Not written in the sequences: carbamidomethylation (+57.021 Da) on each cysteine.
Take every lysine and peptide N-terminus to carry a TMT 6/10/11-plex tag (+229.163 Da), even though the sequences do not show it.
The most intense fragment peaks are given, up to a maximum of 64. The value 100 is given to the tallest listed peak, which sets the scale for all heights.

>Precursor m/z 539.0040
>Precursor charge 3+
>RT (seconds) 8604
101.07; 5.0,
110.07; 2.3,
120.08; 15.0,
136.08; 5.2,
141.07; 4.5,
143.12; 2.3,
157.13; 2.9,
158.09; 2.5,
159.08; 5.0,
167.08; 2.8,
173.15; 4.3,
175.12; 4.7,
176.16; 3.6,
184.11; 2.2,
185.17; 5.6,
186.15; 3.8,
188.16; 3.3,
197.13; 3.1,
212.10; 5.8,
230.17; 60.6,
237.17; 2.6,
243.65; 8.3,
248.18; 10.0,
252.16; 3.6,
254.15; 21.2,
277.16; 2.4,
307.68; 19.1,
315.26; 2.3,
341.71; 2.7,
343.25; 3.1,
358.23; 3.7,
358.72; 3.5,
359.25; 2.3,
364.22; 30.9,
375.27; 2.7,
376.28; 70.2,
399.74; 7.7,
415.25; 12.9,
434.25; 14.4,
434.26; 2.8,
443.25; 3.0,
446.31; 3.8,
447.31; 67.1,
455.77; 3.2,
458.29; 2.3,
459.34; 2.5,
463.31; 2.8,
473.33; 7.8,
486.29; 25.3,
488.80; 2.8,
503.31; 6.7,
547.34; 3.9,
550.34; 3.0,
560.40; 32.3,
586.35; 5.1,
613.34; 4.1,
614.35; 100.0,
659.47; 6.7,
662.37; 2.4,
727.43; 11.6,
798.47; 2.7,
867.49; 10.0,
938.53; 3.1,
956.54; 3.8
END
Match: QGAQLASAVLAK (very strong, 99%)
PTMs: only the fixed ones
Intensity explained: 63%
Bonds covered: 10 of 11
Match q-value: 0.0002
Source protein: Uncharacterized protein (EMIHUDRAFT_237243, R1EYP9)
Residues: 81-92
Protein's organism: Emiliania huxleyi
Neutral mass: 1613.990 Da
Order not fixed by the main ion series: S7-A8
Peak annotations:
376.28 → y1
447.31 → y2
560.40 → y3
659.47 → y4
358.23 → b1
415.25 → b2
486.29 → b3
614.35 → b4
727.43 → b5
798.47 → b6
956.54 → b8
359.25 → y1-NH3
867.49 → b7-H2O
938.53 → b8-H2O
458.29 → a3
586.35 → a4
141.07 → int. AS-H2O
159.08 → int. AS
101.07 → imm Q
230.17 → intact tag

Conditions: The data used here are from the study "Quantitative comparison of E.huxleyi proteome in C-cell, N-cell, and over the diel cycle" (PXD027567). The sample derives from Emiliania huxleyi. Cleavage enzyme: trypsin. Acquisition details: instrument Q Exactive HF, fragmentation HCD.